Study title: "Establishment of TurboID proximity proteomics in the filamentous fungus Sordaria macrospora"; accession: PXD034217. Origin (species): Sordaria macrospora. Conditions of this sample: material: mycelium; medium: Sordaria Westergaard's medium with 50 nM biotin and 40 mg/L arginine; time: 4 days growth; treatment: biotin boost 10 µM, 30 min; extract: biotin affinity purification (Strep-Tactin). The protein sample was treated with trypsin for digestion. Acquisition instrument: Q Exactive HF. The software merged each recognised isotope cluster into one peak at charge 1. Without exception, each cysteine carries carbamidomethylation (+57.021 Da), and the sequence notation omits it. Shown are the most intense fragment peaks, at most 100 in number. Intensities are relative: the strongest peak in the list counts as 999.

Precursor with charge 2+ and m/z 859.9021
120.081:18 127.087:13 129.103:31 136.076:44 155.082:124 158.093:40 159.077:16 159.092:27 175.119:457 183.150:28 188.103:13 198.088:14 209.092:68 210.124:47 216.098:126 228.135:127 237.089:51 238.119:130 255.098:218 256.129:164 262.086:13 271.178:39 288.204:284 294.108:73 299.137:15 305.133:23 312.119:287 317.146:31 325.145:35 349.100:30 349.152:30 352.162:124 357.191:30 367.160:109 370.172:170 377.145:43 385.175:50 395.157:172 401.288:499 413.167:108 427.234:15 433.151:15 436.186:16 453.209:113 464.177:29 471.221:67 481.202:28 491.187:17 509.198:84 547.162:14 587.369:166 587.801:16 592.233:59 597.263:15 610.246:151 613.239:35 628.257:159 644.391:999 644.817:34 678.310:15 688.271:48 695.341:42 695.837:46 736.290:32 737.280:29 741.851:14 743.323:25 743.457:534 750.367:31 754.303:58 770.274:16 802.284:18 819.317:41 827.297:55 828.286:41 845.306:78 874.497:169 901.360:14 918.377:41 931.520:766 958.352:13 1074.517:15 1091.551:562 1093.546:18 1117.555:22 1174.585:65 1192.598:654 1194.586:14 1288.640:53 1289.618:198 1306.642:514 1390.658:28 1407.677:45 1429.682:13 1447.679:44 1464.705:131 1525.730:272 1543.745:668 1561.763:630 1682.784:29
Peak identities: y5 644.391, y8 931.520, y14-H2O 1543.745, y10 1192.598, y14 1561.763, y9 1091.551, y6 743.457, y11 1306.642, y3 401.288, y1 175.119, b3 312.119, y2 288.204, b2 255.098, y11-NH3 1289.618, b4-H2O 395.157, int PGTN 370.172, y7 874.497, y4 587.369, int PGT 256.129, b6 628.257, b6-H2O 610.246, y13 1464.705, int PGT-H2O 238.119, int TN 216.098, int PG 155.082, b4 413.167, b5-H2O 509.198, b8 845.306, b3-H2O 294.108, int PGTNT 471.221, y10-H2O 1174.585, b8-H2O 827.297, y11-H2O 1288.640, b2-H2O 237.089, a4 385.175, y12-NH3 2+ 695.837, y12 1407.677, y13-NH3 1447.679, y12-H2O 2+ 695.341, b8-NH3 828.286, y1-NH3 158.093, y2-NH3 271.178, y11-H2O 2+ 644.817, int TNT 317.146, int GWL 357.191, int CGM 349.100, y12-NH3 1390.658, immonium W 159.092, y10-H2O 2+ 587.801, int GT 159.077, b7-H2O 770.274, int TNT-H2O 299.137, int NTCG 433.151, y9-NH3 1074.517, int TN-H2O 198.088, int TN-CO 188.103, int PG-CO 127.087, int TC 262.086
Possible sequences:
- (+27.99)-EPGTNTCGMVGWLIR, probability 90%
Theoretical neutral mass: 1717.7916 Da; Precursor mass error: -1.1 ppm; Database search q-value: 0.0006; Source protein: Biotin carboxylase (SMACR_09567, A0A8S8ZG96); Position in protein: 1584-1598; Organism: Sordaria macrospora; Order not shown by the fragments: none